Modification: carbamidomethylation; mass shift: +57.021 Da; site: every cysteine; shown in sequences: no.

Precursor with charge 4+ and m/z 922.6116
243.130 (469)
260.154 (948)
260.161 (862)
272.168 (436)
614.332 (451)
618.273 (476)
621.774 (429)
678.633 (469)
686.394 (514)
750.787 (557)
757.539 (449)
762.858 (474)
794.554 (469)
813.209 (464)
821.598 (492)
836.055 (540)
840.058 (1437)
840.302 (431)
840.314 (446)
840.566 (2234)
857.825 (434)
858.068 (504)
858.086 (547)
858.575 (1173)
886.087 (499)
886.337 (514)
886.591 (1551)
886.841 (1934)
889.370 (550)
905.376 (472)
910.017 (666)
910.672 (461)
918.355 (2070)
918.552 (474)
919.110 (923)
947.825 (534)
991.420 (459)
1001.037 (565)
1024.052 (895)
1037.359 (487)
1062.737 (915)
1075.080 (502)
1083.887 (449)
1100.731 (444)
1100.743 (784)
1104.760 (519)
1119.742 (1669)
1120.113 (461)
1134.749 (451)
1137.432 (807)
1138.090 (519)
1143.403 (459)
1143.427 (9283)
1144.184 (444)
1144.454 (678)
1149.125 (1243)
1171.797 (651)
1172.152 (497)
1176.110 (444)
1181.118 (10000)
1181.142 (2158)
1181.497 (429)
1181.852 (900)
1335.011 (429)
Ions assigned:
m/z 260.161: y2
m/z 618.273: y6
m/z 905.376: y9
m/z 918.355: b8
m/z 1037.359: b17 2+
m/z 1024.052: b26 3+
m/z 1100.743: b28 3+
m/z 1119.742: b29 3+
m/z 1143.427: b30 3+
m/z 1181.118: b31 3+
m/z 243.130: y2-NH3
m/z 1144.454: y20-H2O 2+
Ranked matches:
1) TRDDGDEEGLLT[Phospho]HS[Phospho]EEELEHSQDTDADDGALQ | 0.35
2) TRDDGDEEGLLTHS[Phospho]EEELEHS[Phospho]QDTDADDGALQ | 0.15
3) TRDDGDEEGLLTHS[Phospho]EEELEHSQDT[Phospho]DADDGALQ | 0.10
4) TRDDGDEEGLLT[Phospho]HSEEELEHS[Phospho]QDTDADDGALQ | 0.10
5) something unlisted | 0.30
The doubt is over which residue is modified.
Precursor neutral mass: 3686.417 Da

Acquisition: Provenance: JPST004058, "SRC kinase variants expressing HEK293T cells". Species sampled: Homo sapiens. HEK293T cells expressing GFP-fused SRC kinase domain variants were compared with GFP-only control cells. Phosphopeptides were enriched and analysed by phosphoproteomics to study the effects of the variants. enzyme=trypsin.